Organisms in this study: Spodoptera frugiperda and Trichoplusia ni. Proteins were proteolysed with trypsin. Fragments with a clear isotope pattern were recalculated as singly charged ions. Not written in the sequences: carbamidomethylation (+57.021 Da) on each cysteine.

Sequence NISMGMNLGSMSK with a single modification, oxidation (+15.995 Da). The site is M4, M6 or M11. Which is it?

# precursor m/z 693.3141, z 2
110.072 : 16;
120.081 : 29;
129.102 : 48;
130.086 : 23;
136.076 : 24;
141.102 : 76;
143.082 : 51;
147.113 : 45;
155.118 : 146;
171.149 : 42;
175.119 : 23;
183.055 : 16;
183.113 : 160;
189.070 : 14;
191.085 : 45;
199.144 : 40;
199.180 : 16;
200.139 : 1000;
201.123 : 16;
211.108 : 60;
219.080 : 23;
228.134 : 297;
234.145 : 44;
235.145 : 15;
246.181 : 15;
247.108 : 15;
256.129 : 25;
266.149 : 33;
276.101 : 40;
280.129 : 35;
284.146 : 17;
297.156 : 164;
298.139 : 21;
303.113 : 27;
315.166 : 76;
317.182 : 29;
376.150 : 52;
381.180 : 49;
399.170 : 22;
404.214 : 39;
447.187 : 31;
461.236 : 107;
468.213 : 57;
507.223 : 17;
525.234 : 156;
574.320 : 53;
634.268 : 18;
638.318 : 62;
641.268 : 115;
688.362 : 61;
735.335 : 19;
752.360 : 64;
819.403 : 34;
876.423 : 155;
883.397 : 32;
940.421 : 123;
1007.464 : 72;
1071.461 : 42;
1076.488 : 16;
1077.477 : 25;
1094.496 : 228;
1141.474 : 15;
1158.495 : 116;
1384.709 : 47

The modified residue is M11: NISMGMNLGSM(ox)SK. Agreement with y5 at 525.234, y6 at 638.318 and y7 at 752.360 is found for M11 but not for M6. Placement on M11 fits y5 at 525.234, y7 at 752.360 and y9 at 940.421; placement on M4 does not.

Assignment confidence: 99%
Ions assigned:
  200.14 a2
  228.13 b2
  1094.50 y11-CH4SO
  297.16 b3-H2O
  183.11 int(IS-H2O)
  525.23 y5
  876.42 y9-CH4SO
  940.42 y9
  1158.50 y11
  461.24 y5-CH4SO
  315.17 b3
  1007.46 y10-CH4SO
  752.36 y7
  638.32 y6
  688.36 y7-CH4SO
  211.11 b2-NH3
  468.21 y4
  574.32 y6-CH4SO
  381.18 y3
  129.10 y1-H2O
  191.09 int(SM-CO)
  147.11 y1
  234.15 y2
  1071.46 y10
  276.10 int(SMG)
  404.21 y4-CH4SO
  819.40 y8-CH4SO
  883.40 y8
  317.18 y3-CH4SO
  303.11 int(GMN)
  219.08 int(SM)
  130.09 y1-NH3
  298.14 b3-NH3
  735.34 y7-NH3
  634.27 b6
  507.22 y5-H2O
  201.12 int(IS)
  1141.47 y11-NH3
  189.07 int(MG)